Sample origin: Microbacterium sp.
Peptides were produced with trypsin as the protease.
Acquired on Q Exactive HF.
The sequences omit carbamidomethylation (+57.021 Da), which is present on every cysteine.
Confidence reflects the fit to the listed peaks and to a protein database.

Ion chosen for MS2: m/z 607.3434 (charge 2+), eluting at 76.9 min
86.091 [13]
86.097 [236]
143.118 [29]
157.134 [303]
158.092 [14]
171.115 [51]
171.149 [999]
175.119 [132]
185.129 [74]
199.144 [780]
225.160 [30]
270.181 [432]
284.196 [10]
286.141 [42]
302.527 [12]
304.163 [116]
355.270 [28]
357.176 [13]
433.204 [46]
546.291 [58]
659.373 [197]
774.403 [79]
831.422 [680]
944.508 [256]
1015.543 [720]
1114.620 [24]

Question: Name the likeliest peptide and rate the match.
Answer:
1. VVAIGDLLEER (0.99)

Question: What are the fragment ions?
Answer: 86.097: Imm-L/I; 143.118: internal-VA-28; 157.134: internal-AI-28; 158.092: y1-17; 171.115: internal-VA; 171.149: a2; 175.119: y1; 185.129: internal-AI; 199.144: b2; 270.181: b3; 284.196: internal-VAI; 286.141: internal-IGD; 304.163: y2; 357.176: internal-AIGD; 433.204: y3; 546.291: y4; 659.373: y5; 774.403: y6; 831.422: y7; 944.508: y8; 1015.543: y9; 1114.620: y10

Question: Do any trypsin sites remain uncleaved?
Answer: Missed cleavages: none.

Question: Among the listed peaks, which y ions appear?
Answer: y1, y2, y3, y4, y5, y6, y7, y8, y9 and y10.

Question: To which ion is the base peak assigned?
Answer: Peak m/z 171.149 -> a2: the first 2 residues (VV), charge 1+, minus CO.